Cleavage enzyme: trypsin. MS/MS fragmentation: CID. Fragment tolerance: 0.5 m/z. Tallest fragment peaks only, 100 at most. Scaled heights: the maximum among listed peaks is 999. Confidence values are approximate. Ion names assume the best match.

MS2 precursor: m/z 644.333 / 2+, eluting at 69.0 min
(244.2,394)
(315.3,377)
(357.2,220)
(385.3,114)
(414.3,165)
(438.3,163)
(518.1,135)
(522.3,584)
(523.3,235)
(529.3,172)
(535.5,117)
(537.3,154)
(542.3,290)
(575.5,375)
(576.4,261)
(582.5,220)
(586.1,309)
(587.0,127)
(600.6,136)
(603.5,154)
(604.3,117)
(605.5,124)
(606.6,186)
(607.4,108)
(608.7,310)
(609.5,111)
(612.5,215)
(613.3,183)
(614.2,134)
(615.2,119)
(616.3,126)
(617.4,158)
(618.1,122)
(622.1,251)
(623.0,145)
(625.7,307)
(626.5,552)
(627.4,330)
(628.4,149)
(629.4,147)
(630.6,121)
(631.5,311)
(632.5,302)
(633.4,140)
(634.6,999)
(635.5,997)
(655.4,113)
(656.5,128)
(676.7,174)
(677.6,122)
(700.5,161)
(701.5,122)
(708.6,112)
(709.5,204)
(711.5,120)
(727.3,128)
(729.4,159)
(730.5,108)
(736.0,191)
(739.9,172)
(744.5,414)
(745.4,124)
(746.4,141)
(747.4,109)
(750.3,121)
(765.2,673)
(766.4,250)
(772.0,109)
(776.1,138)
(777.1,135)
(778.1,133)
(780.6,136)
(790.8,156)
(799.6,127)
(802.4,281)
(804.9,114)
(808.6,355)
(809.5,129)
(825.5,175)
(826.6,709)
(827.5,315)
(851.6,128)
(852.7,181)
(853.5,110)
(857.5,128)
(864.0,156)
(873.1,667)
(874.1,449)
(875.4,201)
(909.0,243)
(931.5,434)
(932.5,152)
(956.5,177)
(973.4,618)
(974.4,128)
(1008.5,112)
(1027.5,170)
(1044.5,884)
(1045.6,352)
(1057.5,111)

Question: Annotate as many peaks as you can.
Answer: y2 +PK at 244.2; y3 +A at 315.3; y4 +V at 414.3; y5 +Q at 542.3; y6 +L at 655.4; y7 +M[Oxidation] at 802.4; y8 +E at 931.5; b3 +NEL at 357.2; b6 +EM[Oxidation]L at 746.4; b8 +QV at 973.4; b8-NH3 at 956.5; b9-NH3 or y9-NH3 at 1027.5; y9 or b9 at 1044.5; y8 isotope at 932.5; b8 isotope at 974.4

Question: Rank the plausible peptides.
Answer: NELEM[Oxidation]LQVAPK [0.99]

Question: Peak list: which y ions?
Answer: y2, y3, y4, y5, y6, y7 and y8.

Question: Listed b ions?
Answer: b3, b6 and b8.

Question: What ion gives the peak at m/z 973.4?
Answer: The peak at m/z 973.4 is b8: the first 8 residues (NELEMLQV), charge 1+.

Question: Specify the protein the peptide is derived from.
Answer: Large ribosomal subunit protein uL30m (A0A8W8LCD5), residues 163 to 173; the same sequence is also encoded elsewhere (other genes: 2).